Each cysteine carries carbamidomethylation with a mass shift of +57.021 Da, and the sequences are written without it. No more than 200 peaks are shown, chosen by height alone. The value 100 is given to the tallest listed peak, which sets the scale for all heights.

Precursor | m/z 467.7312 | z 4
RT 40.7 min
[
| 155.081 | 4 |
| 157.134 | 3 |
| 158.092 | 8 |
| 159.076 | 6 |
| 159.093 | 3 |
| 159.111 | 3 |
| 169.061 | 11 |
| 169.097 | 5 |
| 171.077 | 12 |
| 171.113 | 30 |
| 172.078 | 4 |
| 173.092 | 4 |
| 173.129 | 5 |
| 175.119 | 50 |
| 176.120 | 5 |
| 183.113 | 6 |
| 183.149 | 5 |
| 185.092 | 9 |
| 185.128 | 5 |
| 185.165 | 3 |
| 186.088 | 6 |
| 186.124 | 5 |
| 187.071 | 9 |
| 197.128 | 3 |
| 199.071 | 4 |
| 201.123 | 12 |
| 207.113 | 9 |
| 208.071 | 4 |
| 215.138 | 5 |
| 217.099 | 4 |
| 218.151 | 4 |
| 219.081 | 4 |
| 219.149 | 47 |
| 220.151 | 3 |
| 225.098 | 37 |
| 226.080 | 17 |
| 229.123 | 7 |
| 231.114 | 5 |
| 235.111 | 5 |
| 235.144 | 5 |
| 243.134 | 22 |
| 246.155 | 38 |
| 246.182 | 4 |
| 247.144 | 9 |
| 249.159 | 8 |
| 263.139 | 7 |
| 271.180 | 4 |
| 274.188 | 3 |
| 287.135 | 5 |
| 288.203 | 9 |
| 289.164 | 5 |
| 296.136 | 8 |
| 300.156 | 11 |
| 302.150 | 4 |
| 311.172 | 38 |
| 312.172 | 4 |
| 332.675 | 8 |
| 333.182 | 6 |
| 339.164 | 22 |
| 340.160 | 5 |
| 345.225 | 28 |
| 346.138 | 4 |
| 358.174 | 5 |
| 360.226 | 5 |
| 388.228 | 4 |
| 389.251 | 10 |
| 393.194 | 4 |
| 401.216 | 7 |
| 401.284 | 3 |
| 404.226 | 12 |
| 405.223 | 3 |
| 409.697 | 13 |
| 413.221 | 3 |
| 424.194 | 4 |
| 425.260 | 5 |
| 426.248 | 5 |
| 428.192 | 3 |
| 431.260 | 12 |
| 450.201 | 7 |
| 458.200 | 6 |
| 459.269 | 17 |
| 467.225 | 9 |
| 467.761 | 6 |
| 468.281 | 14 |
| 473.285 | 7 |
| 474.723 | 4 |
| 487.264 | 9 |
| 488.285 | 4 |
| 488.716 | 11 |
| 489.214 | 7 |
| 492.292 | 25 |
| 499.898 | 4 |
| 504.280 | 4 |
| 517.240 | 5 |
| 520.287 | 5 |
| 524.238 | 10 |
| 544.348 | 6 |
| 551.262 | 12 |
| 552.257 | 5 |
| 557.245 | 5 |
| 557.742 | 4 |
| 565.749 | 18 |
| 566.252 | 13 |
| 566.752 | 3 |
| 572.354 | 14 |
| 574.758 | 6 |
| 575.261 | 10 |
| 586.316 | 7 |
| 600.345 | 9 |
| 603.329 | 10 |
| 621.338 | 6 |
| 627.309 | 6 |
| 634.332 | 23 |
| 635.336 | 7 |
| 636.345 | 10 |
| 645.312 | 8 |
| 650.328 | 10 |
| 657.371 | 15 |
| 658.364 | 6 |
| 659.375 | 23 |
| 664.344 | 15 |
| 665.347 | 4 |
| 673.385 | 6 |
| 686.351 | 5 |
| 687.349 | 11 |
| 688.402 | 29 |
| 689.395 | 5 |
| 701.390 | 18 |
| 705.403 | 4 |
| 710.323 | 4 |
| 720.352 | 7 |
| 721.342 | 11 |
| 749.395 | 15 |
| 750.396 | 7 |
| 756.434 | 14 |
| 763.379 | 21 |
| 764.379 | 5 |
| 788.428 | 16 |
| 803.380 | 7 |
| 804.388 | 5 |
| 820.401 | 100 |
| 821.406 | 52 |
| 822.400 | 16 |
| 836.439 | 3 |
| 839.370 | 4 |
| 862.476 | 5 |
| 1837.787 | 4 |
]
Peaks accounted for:
y1: 175.119
y2: 246.155
y3: 345.225
y4: 492.292
y5: 621.338
y5++: 311.172
y11+++: 401.216
b2: 225.098
b3: 296.136
b4: 424.194
b5: 552.257
b8: 839.370
b9++: 488.716
b10++: 524.238
b11++: 574.758
y1-NH3: 158.092
y5-H2O: 603.329
y12-NH3++: 650.328
b11-H2O++: 565.749
b15-NH3++: 803.380
y1 iso1: 176.120
b9++ iso1: 489.214
b11-H2O++ iso1: 566.252
b11-H2O++ iso2: 566.752
Putative peptide: SHAQQDATHATVEFVAR
Probability: 0.99
Modifications: none; Formula: C79H122N26O27; Theoretical neutral mass: 1866.8973 Da; Intensity explained: 24%; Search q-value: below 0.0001; Source protein: UPF0225 protein Rmet_0111 (Rmet_0111, Q1LS79); Residues: 85-101; Protein's organism: Cupriavidus metallidurans; Measured neutral mass: 1866.896 Da; Order taken from the database: S1-H2, A7-T8

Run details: The specimen is from Cupriavidus metallidurans CH34. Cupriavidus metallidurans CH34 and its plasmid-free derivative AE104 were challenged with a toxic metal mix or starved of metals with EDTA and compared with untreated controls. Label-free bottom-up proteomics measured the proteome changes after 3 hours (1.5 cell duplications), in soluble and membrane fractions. Sample details: medium: Tris-buffered mineral salt medium with sodium gluconate. For digestion, trypsin was used. MS2 spectra: HCD, acquired on Orbitrap Exploris 480.